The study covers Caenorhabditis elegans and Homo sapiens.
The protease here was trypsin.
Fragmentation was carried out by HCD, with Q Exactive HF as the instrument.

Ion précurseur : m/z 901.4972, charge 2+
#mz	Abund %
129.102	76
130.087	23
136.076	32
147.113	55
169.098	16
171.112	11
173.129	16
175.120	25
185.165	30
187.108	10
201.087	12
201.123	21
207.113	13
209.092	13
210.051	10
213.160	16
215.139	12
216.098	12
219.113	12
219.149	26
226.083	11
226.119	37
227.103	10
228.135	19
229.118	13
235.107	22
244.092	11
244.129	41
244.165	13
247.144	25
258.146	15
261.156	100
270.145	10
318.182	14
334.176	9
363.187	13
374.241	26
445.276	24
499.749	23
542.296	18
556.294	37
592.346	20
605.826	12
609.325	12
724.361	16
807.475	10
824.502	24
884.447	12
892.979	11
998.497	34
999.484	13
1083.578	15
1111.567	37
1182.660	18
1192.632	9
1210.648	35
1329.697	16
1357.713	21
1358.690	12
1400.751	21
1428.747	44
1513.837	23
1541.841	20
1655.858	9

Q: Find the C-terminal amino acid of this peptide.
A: The residue is lysine (K).

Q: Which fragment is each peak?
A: 147.113 y1 | 261.156 y2 | 374.241 y3 | 445.276 y4 | 592.346 y5 | 884.447 b7 | 998.497 b8 | 499.749 b8 2+ | 1111.567 b9 | 556.294 b9 2+ | 1210.648 b10 | 605.826 b10 2+ | 1357.713 b11 | 1428.747 b12 | 1541.841 b13 | 1655.858 b14 | 129.102 y1-H2O | 130.087 y1-NH3 | 244.129 y2-NH3 | 1192.632 b10-H2O | 1083.578 a9 | 1400.751 a12 | 1513.837 a13 | 892.979 prec-NH3 2+ | 185.165 int. IV-CO | 213.160 int. IV | 216.098 int. NE-CO | 219.113 int. FA | 219.149 int. VF-CO | 226.083 int. NE-H2O | 228.135 int. LN | 244.092 int. NE | 247.144 int. VF | 318.182 int. VFA

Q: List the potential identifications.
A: ERELLNENIVFAINK
Match probability: 98%
Lower-ranked matches: none found

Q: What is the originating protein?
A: Stomatin-like protein stl-1 (stl-1, H2FLJ1, Caenorhabditis elegans), residues 149 to 163.

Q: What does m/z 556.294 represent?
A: m/z 556.294 corresponds to b9 2+, i.e. the first 9 residues (ERELLNENI), charge 2+.